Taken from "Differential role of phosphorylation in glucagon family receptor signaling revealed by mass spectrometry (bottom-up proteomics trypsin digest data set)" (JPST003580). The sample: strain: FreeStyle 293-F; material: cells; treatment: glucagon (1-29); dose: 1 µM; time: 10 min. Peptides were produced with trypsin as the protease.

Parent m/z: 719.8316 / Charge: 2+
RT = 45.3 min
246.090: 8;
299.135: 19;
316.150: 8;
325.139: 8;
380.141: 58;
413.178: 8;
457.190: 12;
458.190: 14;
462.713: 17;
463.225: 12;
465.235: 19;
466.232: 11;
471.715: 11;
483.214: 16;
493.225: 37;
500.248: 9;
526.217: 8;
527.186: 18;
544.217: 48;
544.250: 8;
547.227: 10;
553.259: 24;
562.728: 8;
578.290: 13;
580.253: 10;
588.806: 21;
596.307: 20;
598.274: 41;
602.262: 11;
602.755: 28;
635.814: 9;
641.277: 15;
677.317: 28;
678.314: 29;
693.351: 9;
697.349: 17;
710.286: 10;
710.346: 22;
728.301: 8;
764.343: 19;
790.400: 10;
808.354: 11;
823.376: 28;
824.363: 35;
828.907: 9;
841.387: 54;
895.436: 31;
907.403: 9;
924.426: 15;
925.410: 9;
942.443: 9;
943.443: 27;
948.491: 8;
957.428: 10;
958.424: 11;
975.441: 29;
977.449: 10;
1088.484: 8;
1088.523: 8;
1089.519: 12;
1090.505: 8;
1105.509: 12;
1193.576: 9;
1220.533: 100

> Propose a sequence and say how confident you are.
1) MNPNSPSITYDIS: 0.99

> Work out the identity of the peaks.
246.09 b2, 299.14 PNS internal, 316.15 y3-H2O, 325.14 b3-H2O, 413.18 NPNS internal, 457.19 b4, 465.24 SITY internal, 526.22 b5-H2O, 527.19 b5-NH3, 544.22 b5, 580.25 y5-H2O, 596.31 PNSPSI internal, 598.27 y5, 641.28 b6, 677.32 PSITYD internal, 693.35 y6-H2O, 710.29 b7-H2O, 728.30 b7, 823.38 b8-H2O, 824.36 b8-NH3, 841.39 b8, 895.44 y8, 924.43 b9-H2O, 925.41 b9-NH3, 942.44 b9, 1088.48 b10-NH3, 1105.51 b10, 1193.58 y11, 1220.53 b11

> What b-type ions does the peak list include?
b2, b4, b5, b6, b7, b8, b9, b10 and b11.

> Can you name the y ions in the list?
y5, y8 and y11.